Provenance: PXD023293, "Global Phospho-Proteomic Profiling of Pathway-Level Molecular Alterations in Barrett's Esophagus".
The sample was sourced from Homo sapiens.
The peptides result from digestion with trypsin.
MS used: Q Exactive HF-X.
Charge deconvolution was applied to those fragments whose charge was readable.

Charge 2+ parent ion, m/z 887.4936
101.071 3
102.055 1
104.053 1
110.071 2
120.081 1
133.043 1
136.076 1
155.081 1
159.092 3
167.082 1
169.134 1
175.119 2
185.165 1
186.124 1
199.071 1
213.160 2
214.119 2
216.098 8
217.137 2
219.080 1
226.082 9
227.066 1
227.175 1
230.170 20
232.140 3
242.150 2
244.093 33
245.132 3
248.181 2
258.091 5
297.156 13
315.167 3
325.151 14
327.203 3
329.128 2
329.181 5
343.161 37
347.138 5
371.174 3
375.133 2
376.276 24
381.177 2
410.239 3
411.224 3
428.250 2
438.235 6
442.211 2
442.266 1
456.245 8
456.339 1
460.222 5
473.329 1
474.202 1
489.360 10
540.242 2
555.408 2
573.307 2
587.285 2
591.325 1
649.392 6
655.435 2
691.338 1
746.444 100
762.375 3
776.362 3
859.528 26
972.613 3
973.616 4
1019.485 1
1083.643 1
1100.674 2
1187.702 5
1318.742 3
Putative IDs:
- ENVIMSQILPC[+57.0215]IK[+229.1629], 99%
Theoretical neutral mass: 1772.9732 Da | Matched intensity: 85% | Bonds covered: 11 of 12 | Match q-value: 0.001 | Taxon: Homo sapiens | Residues whose order the peaks leave open: E1-N2
Peaks accounted for: 101.071 Q immonium, 102.055 a1, 104.053 M immonium, 133.043 C(cam) immonium, 185.165 int VI-CO, 186.124 int NV-CO, 213.160 int VI, 214.119 int NV, 216.098 a2, 217.137 int IM-CO, 219.080 int MS, 226.082 b2-H2O, 227.066 b2-NH3, 227.175 int IL, 230.170 cleaved tag, 242.150 int QI, 244.093 b2, 245.132 int IM, 258.091 int PC[+57.0215], 315.167 a3, 325.151 b3-H2O, 327.203 int NVI, 329.128 int MSQ-H2O, 329.181 int SQI, 343.161 b3, 347.138 int MSQ, 371.174 int LPC[+57.0215], 376.276 y1, 428.250 a4, 438.235 b4-H2O, 442.266 int SQIL, 456.245 b4, 460.222 int IMSQ, 489.360 y2, 587.285 b5, 649.392 y3, 746.444 y4, 859.528 y5, 972.613 y6, 1083.643 y7-NH3, 1100.674 y7, 1187.702 y8, 1318.742 y9